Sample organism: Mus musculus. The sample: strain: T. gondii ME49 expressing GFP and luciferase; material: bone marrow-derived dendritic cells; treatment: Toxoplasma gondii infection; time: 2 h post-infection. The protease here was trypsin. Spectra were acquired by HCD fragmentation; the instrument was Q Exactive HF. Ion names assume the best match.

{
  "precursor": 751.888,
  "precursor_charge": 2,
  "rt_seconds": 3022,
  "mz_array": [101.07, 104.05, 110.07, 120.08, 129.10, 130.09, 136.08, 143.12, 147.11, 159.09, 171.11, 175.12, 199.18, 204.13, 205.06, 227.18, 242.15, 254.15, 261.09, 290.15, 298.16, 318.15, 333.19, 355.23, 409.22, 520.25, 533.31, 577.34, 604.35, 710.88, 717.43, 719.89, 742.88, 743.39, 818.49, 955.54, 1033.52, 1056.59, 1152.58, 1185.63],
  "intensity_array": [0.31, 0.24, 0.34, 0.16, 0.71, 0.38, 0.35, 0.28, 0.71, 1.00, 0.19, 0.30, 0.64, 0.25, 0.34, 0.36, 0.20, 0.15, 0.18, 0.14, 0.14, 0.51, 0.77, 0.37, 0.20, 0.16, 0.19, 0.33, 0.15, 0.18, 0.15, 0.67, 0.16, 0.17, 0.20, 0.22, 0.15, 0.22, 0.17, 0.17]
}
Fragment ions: 147.11 -> y1 +K; 333.19 -> y2 +W; 533.31 -> y4 +SL; 604.35 -> y5 +A; 717.43 -> y6 +L; 955.54 -> y8 +HT; 1056.59 -> y9 +T; 1185.63 -> y10 +E; 205.06 -> b2 +M(ox)G; 318.15 -> b3 +L; 129.10 -> y1-H2O; 130.09 -> y1-NH3; 254.15 -> b3-CH4SO; 520.25 -> b10-H2O++; 1152.58 -> b11-H2O; 290.15 -> a3; 719.89 -> parent-CH4SO++; 742.88 -> parent-H2O++; 143.12 -> internal GL-CO; 171.11 -> internal GL; 104.05 -> immonium M; 110.07 -> immonium H; 159.09 -> immonium W; 743.39 -> parent-H2O++ isotope
ID: M(ox)GLETHTLASLWK, probability 0.99
From protein: Nitric oxide synthase, inducible (Nos2, P29477); Position in protein: 393-405; Neutral mass: 1501.761 Da; Residues whose order the peaks leave open: M1-G2, H6-T7, S10-L11